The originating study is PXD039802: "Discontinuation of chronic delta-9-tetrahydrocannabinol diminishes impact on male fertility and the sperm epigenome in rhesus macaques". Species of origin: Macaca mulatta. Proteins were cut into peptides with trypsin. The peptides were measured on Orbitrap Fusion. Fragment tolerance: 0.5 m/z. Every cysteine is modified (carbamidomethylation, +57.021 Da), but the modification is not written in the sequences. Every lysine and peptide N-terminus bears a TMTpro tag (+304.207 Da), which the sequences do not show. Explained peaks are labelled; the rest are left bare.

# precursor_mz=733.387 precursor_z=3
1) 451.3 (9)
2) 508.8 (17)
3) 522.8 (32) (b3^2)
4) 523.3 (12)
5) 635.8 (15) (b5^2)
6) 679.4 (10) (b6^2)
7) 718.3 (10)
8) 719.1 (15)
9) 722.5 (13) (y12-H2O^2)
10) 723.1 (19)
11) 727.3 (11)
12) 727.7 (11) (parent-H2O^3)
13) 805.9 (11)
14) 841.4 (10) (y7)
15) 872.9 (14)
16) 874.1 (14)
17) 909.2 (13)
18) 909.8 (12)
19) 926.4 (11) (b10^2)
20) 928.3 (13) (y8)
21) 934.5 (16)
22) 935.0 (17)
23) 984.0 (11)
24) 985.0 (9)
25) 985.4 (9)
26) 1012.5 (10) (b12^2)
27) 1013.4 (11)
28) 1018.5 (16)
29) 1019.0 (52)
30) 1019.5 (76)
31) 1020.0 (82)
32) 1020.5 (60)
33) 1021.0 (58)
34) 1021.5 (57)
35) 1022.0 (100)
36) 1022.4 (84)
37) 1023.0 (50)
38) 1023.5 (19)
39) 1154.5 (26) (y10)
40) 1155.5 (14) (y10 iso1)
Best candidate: KCFPESYTTEATR
Certainty: good, 90%
Not ruled out: none in contention
Mods: only the fixed ones; Elemental formula: C84[13C]14H154N20[15N]4O30S; Backbone bonds with an ion: 5 of 12; Observed mass: 2197.139 Da